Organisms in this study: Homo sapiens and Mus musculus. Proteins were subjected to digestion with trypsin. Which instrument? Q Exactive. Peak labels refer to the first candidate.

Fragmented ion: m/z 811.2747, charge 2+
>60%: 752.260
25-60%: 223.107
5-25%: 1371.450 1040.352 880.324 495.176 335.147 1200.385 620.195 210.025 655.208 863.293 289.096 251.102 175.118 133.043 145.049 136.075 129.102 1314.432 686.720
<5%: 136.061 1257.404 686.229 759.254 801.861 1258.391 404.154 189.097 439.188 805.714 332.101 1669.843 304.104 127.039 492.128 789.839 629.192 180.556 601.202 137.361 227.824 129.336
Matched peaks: y1 = 175.12; y2 = 335.15; y3 = 495.18; y4 = 655.21; y5 = 752.26; y6 = 880.32; y7 = 1040.35; y8 = 1200.39; y9 = 1257.40; y10 = 1314.43; y11 = 1371.45; y11++ = 686.23; b2 = 251.10; y6-NH3 = 863.29; y12-NH3++ = 759.25; b5-H2O = 404.15; a2 = 223.11; C[Carbamidomethyl]Q internal = 289.10; GGGC[Carbamidomethyl] internal = 332.10; imm. C(cam) = 133.04; imm. Y = 136.08
Match: SYGGGC[Carbamidomethyl]C[Carbamidomethyl]QPC[Carbamidomethyl]C[Carbamidomethyl]C[Carbamidomethyl]R 99%
Monoisotopic mass: 1620.5360 Da | Precursor mass error: -0.7 ppm | Explained intensity: 77% | Bonds covered: 11 of 12